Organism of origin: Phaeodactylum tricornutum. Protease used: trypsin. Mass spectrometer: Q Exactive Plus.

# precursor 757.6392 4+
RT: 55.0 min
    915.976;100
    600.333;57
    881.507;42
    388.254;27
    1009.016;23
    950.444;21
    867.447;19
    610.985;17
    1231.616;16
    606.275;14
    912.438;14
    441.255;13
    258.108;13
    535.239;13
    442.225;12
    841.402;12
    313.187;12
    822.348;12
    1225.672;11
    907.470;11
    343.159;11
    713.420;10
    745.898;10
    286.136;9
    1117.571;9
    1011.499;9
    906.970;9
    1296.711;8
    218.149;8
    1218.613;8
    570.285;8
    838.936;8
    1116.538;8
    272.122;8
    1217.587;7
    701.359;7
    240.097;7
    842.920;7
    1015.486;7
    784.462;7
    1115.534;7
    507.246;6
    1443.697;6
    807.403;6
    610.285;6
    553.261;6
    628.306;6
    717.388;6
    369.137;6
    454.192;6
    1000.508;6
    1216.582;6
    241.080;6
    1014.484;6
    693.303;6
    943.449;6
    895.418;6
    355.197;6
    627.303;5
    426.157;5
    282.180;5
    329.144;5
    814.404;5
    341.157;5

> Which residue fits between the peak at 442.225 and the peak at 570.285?
The separation is 128.060, consistent with glutamine (Q) at residue mass 128.059.

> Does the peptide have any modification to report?
Negative.

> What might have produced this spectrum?
LAQEQGVDAVWPGWGHASEKPALPDGLAK
Match probability: 0.99
Other possibilities: n/a

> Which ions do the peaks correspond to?
218.15 y(2), 388.25 y(4), 600.33 y(6), 713.42 y(7), 881.51 y(9), 441.26 y(9)++, 1225.67 y(12), 1296.71 y(13), 717.39 y(14)++, 745.90 y(15)++, 838.94 y(16)++, 867.45 y(17)++, 915.98 y(18)++, 610.99 y(18)+++, 1009.02 y(19)++, 313.19 b(3), 442.23 b(4), 570.29 b(5), 627.30 b(6), 841.40 b(8), 912.44 b(9), 1011.50 b(10), 906.97 y(18)-H2O++, 1000.51 y(19)-NH3++, 553.26 b(5)-NH3, 610.29 b(6)-NH3, 895.42 b(9)-NH3, 240.10 int(QE-H2O), 258.11 int(QE), 272.12 int(GVD), 282.18 int(PAL), 286.14 int(VDA), 329.14 int(AQE), 341.16 int(WPG), 343.16 int(GVDA), 355.20 int(EKP), 535.24 int(PGWGH), 606.28 int(PGWGHA), 907.47 y(18)-H2O++ M+1
Likely co-fragmented peptide: LALTTAEYLAYER, charge 2, m/z 757.40; its peaks: 814.40 y(6), 943.45 y(7), 1014.48 y(8), 1115.53 y(9), 1216.58 y(10)